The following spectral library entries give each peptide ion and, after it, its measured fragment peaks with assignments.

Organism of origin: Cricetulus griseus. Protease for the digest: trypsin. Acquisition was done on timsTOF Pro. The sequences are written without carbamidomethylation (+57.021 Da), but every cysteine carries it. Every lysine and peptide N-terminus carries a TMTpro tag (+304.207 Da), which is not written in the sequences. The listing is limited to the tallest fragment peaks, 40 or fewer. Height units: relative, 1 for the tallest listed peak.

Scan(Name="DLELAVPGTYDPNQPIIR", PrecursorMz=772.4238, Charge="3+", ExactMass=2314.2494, mass=[112.090, 116.074, 136.077, 155.082, 156.102, 159.089, 167.085, 175.120, 183.151, 184.129, 229.145, 253.223, 255.247, 259.259, 261.269, 265.279, 315.182, 369.178, 417.128, 420.244, 423.198, 475.236, 498.343, 533.327, 534.223, 634.371, 662.368, 686.358, 747.452, 775.455, 818.499, 837.493, 845.488, 846.492, 935.489, 945.558, 952.518, 1115.590, 1273.660, 1370.719], int=[0.04, 0.03, 0.14, 0.29, 0.05, 0.03, 0.10, 0.15, 0.10, 0.03, 0.05, 0.35, 0.27, 0.39, 0.30, 0.29, 0.04, 0.04, 0.03, 0.07, 0.07, 0.04, 0.10, 0.08, 0.15, 0.05, 0.70, 0.04, 0.09, 0.56, 0.06, 1.00, 0.04, 0.74, 0.04, 0.21, 0.11, 0.05, 0.08, 0.31], ion=["", "", "immonium Y", "int. PG", "", "", "", "y1", "", "", "", "", "", "", "", "", "", "", "", "b1", "", "", "y4", "b2", "int. PGTYD", "a3", "b3", "", "", "b4", "a5", "y7", "", "b5", "y8-NH3", "b6", "y8", "y9", "y11", "y12"])
Conf.: 99%

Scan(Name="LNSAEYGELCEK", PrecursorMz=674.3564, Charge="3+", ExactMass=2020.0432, mass=[107.050, 110.073, 120.072, 136.077, 141.074, 154.052, 159.084, 167.092, 169.074, 176.081, 184.073, 203.106, 231.092, 237.094, 249.141, 253.246, 255.249, 257.258, 261.268, 263.276, 265.284, 341.144, 373.143, 418.297, 435.245, 451.316, 532.339, 580.361, 601.373, 619.372, 662.413, 690.407, 740.392, 791.452, 819.452, 853.473, 885.440, 1039.538, 1168.574, 1347.725], int=[0.04, 0.17, 0.07, 0.85, 0.08, 0.04, 0.08, 0.04, 0.04, 0.05, 0.05, 0.06, 0.05, 0.10, 0.04, 0.67, 0.76, 0.93, 0.89, 0.93, 1.00, 0.06, 0.05, 0.05, 0.04, 0.19, 0.06, 0.22, 0.10, 0.20, 0.05, 0.25, 0.28, 0.05, 0.56, 0.07, 0.06, 0.04, 0.05, 0.09], ion=["", "", "", "immonium Y", "", "", "", "", "", "", "", "", "", "", "", "", "", "", "", "", "", "", "", "b1", "", "y1", "b2", "y2", "", "b3", "a4", "b4", "y3", "a5", "b5", "y4", "", "b7", "b8", ""])
Conf.: 99%

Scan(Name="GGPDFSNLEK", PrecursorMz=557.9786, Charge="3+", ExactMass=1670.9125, mass=[120.081, 155.105, 169.132, 173.147, 175.117, 205.102, 253.241, 255.250, 257.256, 261.270, 265.282, 271.153, 273.151, 275.157, 281.117, 305.213, 311.172, 313.123, 315.133, 357.327, 361.130, 362.239, 419.258, 433.274, 440.214, 451.318, 500.352, 547.313, 548.303, 580.366, 616.333, 619.342, 631.335, 634.340, 637.380, 652.373, 743.439, 778.402, 842.512, 939.560], int=[0.90, 0.04, 0.19, 0.03, 0.04, 0.07, 0.81, 0.83, 0.82, 0.96, 1.00, 0.11, 0.05, 0.05, 0.04, 0.06, 0.05, 0.06, 0.05, 0.05, 0.05, 0.04, 0.19, 0.11, 0.05, 0.10, 0.04, 0.10, 0.18, 0.11, 0.04, 0.23, 0.42, 0.09, 0.05, 0.05, 0.08, 0.05, 0.05, 0.18], ion=["immonium F", "", "", "", "", "", "", "", "", "", "", "", "", "", "", "tag ion", "", "", "", "", "", "b1", "b2", "", "", "y1", "", "", "", "y2", "", "", "b4", "", "", "", "", "b5", "", ""])
Conf.: 95%
Close rivals: GGPDFSNIEK, probability 5%

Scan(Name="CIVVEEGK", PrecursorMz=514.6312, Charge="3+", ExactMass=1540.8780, mass=[141.078, 155.073, 159.091, 178.168, 201.120, 203.108, 231.027, 253.244, 255.250, 259.264, 261.270, 263.276, 265.284, 305.218, 333.157, 345.290, 373.217, 374.236, 406.264, 437.251, 451.319, 464.246, 465.244, 475.281, 487.322, 508.341, 520.304, 538.300, 550.331, 564.406, 566.291, 578.329, 619.363, 637.382, 649.399, 667.345, 677.396, 695.336, 766.426, 776.473], int=[0.02, 0.02, 0.03, 0.02, 0.02, 0.02, 0.09, 0.55, 0.72, 0.60, 0.76, 1.00, 0.75, 0.07, 0.03, 0.03, 0.02, 0.04, 0.04, 0.07, 0.08, 0.02, 0.39, 0.03, 0.02, 0.10, 0.02, 0.05, 0.09, 0.03, 0.05, 0.30, 0.02, 0.03, 0.02, 0.04, 0.13, 0.09, 0.04, 0.02], ion=["", "", "", "", "", "", "", "", "", "", "", "", "", "", "", "", "", "", "", "a1", "y1", "", "b1", "", "", "y2", "", "", "a2", "", "", "b2", "", "y3", "a3", "", "b3", "", "y4", ""])
Conf.: 99%